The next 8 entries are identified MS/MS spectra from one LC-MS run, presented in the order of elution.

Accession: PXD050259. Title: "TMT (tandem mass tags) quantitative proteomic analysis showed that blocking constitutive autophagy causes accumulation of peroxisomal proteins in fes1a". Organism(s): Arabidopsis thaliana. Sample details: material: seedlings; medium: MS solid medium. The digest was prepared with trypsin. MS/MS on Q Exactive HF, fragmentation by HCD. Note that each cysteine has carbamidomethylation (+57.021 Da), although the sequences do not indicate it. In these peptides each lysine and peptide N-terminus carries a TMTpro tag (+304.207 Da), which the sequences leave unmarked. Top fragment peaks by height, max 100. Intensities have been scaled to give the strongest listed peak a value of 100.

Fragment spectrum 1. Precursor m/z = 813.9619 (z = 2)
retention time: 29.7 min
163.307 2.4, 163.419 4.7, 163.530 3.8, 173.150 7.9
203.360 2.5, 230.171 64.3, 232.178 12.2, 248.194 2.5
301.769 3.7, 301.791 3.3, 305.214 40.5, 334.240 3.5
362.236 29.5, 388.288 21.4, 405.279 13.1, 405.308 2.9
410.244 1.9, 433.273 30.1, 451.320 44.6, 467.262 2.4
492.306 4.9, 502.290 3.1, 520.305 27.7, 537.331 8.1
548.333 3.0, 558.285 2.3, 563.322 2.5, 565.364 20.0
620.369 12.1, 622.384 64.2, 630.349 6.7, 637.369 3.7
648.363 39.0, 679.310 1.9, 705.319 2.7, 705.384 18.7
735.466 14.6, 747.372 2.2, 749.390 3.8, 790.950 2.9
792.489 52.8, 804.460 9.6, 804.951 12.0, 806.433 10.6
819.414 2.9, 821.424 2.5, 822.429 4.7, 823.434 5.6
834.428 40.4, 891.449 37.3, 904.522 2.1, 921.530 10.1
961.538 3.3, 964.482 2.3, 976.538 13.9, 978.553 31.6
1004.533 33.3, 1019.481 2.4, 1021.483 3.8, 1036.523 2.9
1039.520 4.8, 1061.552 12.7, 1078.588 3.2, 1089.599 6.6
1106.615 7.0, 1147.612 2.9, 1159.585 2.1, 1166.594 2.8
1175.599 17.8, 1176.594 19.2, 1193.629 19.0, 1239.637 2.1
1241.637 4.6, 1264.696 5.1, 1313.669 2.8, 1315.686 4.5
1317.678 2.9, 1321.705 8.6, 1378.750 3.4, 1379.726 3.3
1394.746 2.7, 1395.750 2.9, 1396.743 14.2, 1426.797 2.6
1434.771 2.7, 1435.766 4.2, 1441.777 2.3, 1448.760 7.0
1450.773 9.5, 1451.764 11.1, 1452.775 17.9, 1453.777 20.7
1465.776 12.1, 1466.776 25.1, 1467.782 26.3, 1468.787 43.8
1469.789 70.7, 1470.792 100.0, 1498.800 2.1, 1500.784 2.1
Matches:
1. GASQGEGLGNK selected as M+1 [secure]
Marked peaks:
tag ion: 305.214
a1: 334.240
b1: 362.236
a2: 405.279
b2: 433.273
y1: 451.320
a3: 492.306
b3-H2O: 502.290
b3: 520.305
y2-NH3: 548.333
y2: 565.364
a4: 620.369
y3: 622.384
b4-H2O: 630.349
b4: 648.363
b5: 705.384
y4: 735.466
y5: 792.489
precursor-H2O++: 804.460
precursor-NH3++: 804.951
a6: 806.433
b6: 834.428
b7: 891.449
y6: 921.530
a8: 976.538
y7: 978.553
b8: 1004.533
b9: 1061.552
y8: 1106.615
b10: 1175.599
b10 isotope: 1176.594

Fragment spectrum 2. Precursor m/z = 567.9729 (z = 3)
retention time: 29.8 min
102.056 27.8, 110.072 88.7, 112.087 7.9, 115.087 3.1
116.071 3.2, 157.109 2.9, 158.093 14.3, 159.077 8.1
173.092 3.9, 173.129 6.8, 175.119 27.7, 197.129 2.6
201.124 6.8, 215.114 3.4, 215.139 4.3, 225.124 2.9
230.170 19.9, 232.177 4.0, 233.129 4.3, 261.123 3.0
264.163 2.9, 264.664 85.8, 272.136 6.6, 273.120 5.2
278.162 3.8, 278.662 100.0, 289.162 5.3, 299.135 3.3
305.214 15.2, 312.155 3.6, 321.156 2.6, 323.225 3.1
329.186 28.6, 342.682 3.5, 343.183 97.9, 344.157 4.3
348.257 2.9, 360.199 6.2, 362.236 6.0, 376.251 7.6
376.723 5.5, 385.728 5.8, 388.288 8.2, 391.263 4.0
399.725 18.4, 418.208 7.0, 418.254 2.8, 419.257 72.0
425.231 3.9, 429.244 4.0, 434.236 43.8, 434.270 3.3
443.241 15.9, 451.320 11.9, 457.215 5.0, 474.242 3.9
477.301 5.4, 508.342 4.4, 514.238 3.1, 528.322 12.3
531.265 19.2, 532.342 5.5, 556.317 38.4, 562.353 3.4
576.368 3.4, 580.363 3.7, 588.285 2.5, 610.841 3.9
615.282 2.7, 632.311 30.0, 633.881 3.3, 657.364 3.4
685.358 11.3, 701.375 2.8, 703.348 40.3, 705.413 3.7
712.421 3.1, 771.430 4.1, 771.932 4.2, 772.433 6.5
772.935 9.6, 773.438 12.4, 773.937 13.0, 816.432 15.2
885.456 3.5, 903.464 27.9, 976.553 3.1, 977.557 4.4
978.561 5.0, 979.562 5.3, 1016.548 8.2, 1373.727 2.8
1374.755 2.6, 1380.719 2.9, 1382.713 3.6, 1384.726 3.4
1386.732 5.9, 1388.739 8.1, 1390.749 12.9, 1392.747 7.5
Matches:
1. GGHELSLATGNAGGR selected as M+1 [secure]
Marked peaks:
E immonium: 102.056
H immonium: 110.072
R-NH3 immonium: 112.087
y1-H2O: 157.109
y1-NH3: 158.093
internal TG: 159.077
internal AT: 173.092
internal LS-CO: 173.129
y1: 175.119
internal LS: 201.124
y2-NH3: 215.114
y3-NH3: 272.136
internal TGN: 273.120
b3++: 278.662
y3: 289.162
tag ion: 305.214
b4++: 343.183
internal ATGN: 344.157
y4: 360.199
b1: 362.236
a2: 391.263
b5++: 399.725
b2: 419.257
b6-H2O++: 434.236
b6++: 443.241
y5-NH3: 457.215
y5: 474.242
y6-NH3: 514.238
a3: 528.322
y6: 531.265
b3: 556.317
y7-NH3: 615.282
y7: 632.311
a4: 657.364
b4: 685.358
y8: 703.348
y9: 816.432
y10-H2O: 885.456
y10: 903.464
y11: 1016.548

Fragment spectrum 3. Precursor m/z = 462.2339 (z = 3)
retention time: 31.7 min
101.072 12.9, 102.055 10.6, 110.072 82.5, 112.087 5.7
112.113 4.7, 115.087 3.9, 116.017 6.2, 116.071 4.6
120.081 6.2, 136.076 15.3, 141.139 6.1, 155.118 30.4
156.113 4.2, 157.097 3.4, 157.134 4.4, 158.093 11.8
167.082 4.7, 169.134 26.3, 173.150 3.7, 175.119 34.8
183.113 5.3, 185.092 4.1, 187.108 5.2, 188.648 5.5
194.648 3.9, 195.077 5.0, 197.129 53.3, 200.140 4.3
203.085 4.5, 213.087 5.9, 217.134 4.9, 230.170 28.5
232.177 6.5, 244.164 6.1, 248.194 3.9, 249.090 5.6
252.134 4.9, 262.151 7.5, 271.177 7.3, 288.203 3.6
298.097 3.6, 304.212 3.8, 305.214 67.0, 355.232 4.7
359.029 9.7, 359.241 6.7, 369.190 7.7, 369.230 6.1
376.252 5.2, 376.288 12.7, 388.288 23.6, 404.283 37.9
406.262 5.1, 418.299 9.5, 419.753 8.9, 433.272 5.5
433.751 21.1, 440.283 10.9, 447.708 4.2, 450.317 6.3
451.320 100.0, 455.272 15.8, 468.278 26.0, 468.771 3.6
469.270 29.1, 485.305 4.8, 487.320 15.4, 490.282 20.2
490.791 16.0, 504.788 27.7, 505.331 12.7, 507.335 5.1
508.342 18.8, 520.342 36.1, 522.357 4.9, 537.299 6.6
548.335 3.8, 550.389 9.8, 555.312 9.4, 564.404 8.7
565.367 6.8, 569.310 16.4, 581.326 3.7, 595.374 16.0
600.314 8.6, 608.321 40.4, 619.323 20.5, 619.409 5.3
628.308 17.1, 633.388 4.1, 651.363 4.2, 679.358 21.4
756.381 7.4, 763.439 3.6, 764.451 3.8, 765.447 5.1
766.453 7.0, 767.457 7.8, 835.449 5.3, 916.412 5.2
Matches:
1. YCHEMALR selected as M+1 [secure]
Marked peaks:
E immonium: 102.055
H immonium: 110.072
R-NH3 immonium: 112.087
Y immonium: 136.076
y1-NH3: 158.093
y1: 175.119
y2-NH3: 271.177
y2: 288.203
tag ion: 305.214
y3: 359.241
a1: 440.283
b4++: 447.708
b1: 468.278
y4: 490.282
a2: 600.314
y5: 619.323
b2: 628.308
y6: 756.381
y7: 916.412

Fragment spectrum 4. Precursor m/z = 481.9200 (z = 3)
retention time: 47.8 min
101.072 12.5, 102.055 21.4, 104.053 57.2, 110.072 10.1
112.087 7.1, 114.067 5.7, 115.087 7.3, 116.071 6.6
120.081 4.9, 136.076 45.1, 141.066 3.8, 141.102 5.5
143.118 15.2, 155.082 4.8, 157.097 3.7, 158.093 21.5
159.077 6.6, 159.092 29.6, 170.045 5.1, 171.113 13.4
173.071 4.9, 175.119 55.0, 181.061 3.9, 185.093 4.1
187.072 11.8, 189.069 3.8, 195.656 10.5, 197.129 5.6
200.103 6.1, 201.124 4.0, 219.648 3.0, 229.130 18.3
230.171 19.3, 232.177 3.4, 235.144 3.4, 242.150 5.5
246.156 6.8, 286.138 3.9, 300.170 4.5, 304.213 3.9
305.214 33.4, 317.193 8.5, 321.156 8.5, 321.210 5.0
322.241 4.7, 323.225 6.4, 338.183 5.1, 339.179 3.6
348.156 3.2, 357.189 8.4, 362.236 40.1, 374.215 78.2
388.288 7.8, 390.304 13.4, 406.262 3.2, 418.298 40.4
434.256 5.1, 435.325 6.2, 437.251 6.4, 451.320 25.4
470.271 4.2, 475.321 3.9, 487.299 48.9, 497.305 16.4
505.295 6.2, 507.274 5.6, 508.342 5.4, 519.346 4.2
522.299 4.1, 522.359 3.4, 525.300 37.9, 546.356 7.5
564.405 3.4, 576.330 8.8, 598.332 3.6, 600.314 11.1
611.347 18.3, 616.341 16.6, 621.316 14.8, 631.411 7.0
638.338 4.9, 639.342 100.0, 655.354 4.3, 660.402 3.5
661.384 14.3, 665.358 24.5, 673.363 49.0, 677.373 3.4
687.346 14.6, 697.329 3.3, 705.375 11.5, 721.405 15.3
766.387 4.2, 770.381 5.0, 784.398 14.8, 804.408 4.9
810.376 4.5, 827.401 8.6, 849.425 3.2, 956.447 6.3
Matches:
1. GYNMGELGAAR selected as M+1 [secure]
Marked peaks:
E immonium: 102.055
M immonium: 104.053
R-NH3 immonium: 112.087
Y immonium: 136.076
internal LG-CO: 143.118
y1-NH3: 158.093
internal GE-CO: 159.077
internal LG: 171.113
y1: 175.119
internal GE: 187.072
internal MG: 189.069
internal GAA: 200.103
y2-NH3: 229.130
internal LGA: 242.150
y2: 246.156
y3-NH3: 300.170
tag ion: 305.214
y3: 317.193
y4-NH3: 357.189
b1: 362.236
y4: 374.215
y5-NH3: 470.271
y5: 487.299
a2: 497.305
b2: 525.300
y6-H2O: 598.332
a3: 611.347
y6: 616.341
b3: 639.342
y7-H2O: 655.354
y7: 673.363
b4: 770.381
y8: 804.408
b5-NH3: 810.376
b5: 827.401
b6: 956.447

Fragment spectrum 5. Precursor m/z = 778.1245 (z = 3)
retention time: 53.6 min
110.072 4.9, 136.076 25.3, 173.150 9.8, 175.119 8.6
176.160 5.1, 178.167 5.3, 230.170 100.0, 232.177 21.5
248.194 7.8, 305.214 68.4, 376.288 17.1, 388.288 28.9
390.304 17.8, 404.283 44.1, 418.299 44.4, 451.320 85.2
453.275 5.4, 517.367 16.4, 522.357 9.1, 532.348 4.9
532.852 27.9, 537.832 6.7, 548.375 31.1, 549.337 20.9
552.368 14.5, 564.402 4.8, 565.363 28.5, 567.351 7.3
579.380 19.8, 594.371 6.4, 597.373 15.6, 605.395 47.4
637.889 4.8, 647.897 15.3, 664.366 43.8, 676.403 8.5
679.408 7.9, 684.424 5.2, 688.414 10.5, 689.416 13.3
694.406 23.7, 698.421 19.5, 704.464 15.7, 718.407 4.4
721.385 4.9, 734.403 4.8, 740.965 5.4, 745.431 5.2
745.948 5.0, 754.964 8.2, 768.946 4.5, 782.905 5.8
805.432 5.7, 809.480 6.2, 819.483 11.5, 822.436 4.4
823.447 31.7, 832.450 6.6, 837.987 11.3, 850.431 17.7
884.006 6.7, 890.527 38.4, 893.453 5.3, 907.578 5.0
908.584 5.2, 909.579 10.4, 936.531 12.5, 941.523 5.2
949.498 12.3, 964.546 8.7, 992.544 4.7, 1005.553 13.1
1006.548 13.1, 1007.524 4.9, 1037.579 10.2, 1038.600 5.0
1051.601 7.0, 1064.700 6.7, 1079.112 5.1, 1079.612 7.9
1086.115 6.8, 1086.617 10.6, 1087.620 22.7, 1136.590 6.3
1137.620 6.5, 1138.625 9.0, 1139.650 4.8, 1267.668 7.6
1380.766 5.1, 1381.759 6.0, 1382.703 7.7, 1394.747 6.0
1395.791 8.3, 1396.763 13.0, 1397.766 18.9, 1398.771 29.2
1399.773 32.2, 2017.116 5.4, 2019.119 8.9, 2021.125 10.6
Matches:
1. VLKDETTIEENK selected as M+1 [secure]
Marked peaks:
tag ion: 305.214
a1: 376.288
b1: 404.283
y1: 451.320
b2: 517.367
b4++: 532.852
y2: 565.363
b5++: 597.373
b6++: 647.897
b7-H2O++: 689.416
y3: 694.406
b7++: 698.421
b8++: 754.964
y4-H2O: 805.432
b9++: 819.483
y4: 823.447
b10++: 884.006
y5: 936.531
y11++: 964.546
y6: 1037.579
b4: 1064.700
y7: 1138.625
y8: 1267.668
y9: 1382.703

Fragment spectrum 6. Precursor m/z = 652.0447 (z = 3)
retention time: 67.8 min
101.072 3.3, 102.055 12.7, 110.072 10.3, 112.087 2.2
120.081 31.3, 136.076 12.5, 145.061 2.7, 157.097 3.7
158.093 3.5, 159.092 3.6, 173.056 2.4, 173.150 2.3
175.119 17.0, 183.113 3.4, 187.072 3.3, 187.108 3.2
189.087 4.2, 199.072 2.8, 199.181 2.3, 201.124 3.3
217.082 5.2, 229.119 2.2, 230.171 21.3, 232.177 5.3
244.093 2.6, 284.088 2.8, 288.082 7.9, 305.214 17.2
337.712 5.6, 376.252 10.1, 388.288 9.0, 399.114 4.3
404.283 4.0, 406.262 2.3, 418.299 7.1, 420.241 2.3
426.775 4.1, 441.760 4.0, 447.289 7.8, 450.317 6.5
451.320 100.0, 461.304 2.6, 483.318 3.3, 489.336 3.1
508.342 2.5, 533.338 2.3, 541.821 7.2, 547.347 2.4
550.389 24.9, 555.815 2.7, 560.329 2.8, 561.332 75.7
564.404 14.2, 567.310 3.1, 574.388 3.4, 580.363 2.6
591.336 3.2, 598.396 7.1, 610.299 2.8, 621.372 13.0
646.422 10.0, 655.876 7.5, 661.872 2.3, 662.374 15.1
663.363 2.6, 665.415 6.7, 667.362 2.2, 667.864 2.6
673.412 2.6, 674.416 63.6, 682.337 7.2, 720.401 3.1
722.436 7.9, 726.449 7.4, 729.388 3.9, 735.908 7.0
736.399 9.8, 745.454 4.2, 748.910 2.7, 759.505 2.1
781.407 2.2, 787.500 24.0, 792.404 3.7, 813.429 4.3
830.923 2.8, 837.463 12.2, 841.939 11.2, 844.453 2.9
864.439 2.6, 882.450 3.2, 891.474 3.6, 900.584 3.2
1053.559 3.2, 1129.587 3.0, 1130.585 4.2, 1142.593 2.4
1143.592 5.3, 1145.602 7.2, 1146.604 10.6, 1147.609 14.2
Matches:
1. AANILLSEN(+0.98)GDVK selected as M+1 [probable]
Marked peaks:
E immonium: 102.055
internal N(+0.98)G-CO: 145.061
internal N(+0.98)G: 173.056
internal LS-H2O: 183.113
internal SE-CO: 189.087
internal SE-H2O: 199.072
internal LS: 201.124
internal SE: 217.082
internal N(+0.98)GD: 288.082
tag ion: 305.214
b1: 376.252
b2: 447.289
y1: 451.320
a3: 533.338
y2: 550.389
b3: 561.332
a4: 646.422
y3: 665.415
b4: 674.416
y4: 722.436
a5: 759.505
b5: 787.500
y5: 837.463
b6: 900.584

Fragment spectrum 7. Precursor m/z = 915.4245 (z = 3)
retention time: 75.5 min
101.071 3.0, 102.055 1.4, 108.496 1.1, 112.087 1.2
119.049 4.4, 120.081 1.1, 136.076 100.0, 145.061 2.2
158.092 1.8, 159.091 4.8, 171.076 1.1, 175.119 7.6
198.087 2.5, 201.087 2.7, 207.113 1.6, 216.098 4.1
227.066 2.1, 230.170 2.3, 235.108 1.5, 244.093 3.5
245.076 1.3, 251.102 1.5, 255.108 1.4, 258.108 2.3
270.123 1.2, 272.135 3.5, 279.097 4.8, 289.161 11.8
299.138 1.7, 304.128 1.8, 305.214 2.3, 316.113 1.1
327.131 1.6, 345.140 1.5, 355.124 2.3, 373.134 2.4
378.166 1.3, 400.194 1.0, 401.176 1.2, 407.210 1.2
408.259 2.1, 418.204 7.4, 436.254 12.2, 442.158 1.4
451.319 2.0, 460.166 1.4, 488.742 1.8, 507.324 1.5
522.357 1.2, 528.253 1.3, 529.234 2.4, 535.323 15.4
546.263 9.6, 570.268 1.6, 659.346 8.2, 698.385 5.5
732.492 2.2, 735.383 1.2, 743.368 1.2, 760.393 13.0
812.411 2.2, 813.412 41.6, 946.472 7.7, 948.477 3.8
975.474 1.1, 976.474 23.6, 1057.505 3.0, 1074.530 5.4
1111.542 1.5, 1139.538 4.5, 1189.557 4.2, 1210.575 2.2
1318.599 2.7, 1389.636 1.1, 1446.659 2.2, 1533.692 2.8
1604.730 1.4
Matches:
1. MVYDYYASGAEDQWTLQENR selected as M+1 [secure]
Marked peaks:
Q immonium: 101.071
E immonium: 102.055
R-NH3 immonium: 112.087
Y immonium: 136.076
internal SG: 145.061
y1-NH3: 158.092
W immonium: 159.091
y1: 175.119
internal ASG-H2O: 198.087
internal AE: 201.087
internal YA-CO: 207.113
internal ASG: 216.098
internal ED-H2O: 227.066
internal YA: 235.108
internal DQ: 244.093
internal ED: 245.076
internal YD-CO: 251.102
internal QE: 258.108
y2-NH3: 272.135
internal YD: 279.097
y2: 289.161
internal YY-CO: 299.138
tag ion: 305.214
internal AED: 316.113
internal YY: 327.131
internal SGAE: 345.140
internal EDQ-H2O: 355.124
internal EDQ: 373.134
internal VYD: 378.166
y3-H2O: 400.194
y3-NH3: 401.176
a1: 408.259
y3: 418.204
b1: 436.254
internal YDY: 442.158
a2: 507.324
y4-H2O: 528.253
y4-NH3: 529.234
b2: 535.323
y4: 546.263
y5: 659.346
b3: 698.385
y6-NH3: 743.368
y6: 760.393
b4: 813.412
y7: 946.472
a5: 948.477
b5: 976.474
y8-NH3: 1057.505
y8: 1074.530
a6: 1111.542
b6: 1139.538
y9: 1189.557
b7: 1210.575
y10: 1318.599
y11: 1389.636
y12: 1446.659
y13: 1533.692
y14: 1604.730

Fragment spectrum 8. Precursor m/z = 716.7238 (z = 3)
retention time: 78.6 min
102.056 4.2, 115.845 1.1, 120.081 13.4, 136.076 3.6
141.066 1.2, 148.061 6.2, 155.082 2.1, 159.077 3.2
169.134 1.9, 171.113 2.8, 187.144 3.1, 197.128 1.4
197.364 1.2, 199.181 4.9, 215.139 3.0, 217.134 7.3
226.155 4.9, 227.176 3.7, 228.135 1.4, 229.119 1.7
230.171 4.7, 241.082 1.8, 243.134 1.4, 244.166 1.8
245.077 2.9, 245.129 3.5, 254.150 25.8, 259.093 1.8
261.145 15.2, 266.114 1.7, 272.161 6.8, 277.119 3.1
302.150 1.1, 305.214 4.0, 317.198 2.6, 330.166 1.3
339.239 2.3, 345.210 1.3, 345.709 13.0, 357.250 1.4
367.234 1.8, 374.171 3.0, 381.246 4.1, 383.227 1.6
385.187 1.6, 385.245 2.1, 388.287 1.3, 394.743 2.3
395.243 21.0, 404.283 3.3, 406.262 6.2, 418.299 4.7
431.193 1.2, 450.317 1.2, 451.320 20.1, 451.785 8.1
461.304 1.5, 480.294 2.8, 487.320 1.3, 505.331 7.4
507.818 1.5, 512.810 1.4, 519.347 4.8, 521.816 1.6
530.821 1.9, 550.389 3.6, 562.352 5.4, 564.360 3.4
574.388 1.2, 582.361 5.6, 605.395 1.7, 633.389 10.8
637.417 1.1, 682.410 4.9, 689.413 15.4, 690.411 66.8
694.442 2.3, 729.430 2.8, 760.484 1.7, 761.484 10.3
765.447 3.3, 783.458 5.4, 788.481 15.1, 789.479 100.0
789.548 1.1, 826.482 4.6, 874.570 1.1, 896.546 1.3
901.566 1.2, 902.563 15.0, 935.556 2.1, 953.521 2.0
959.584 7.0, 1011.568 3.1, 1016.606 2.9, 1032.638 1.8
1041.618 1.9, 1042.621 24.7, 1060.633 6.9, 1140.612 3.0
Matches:
1. VGLDVFEEEPFMK [probable]
Marked peaks:
E immonium: 102.056
F immonium: 120.081
tag ion: 305.214
b1: 404.283
y1: 451.320
b2: 461.304
b3: 574.388
y2: 582.361
b4: 689.413
y3: 729.430
a5: 760.484
b5: 788.481
y4: 826.482
b6: 935.556